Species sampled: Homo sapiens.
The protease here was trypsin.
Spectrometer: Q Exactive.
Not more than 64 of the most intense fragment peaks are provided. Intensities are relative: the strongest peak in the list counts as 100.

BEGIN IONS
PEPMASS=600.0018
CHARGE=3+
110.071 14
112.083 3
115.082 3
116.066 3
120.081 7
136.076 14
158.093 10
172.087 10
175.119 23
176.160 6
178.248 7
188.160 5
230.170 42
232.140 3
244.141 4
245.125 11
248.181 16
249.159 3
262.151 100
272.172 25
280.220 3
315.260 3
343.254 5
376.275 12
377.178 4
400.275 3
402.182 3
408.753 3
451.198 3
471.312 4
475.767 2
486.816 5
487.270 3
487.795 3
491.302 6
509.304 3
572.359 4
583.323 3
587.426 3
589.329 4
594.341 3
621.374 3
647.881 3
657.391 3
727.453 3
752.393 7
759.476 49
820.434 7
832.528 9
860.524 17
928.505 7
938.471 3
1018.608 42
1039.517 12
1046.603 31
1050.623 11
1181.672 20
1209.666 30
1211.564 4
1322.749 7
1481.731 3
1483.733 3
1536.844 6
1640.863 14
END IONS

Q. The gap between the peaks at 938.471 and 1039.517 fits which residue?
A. The gap equals 101.046 and corresponds to threonine (T), which has a residue mass of 101.048.

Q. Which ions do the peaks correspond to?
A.
Y immonium 136.076
y1-NH3 158.093
y1 175.119
tag ion 230.170
y2-H2O 244.141
y2-NH3 245.125
y2 262.151
y3 377.178
internal TWY 451.198
b1 587.426
y5 589.329
y6 752.393
b3 759.476
a4 832.528
b4 860.524
y7 938.471
a5 1018.608
y8 1039.517
b5 1046.603
a6 1181.672
b6 1209.666
y10 1211.564
b7 1322.749
b9 1536.844

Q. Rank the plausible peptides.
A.
  (tmt)-K(tmt)GDTWYLVDSR | confident

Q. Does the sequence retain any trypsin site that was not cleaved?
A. Number missed: 1, directly after K1.

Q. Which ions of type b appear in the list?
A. b1, b3, b4, b5, b6, b7 and b9.

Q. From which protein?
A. Ubiquitin carboxyl-terminal hydrolase 15 (USP15, Q9Y4E8), residues 26 to 36.

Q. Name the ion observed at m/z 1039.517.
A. m/z 1039.517 corresponds to y8, i.e. the last 8 residues (TWYLVDSR), charge 1+.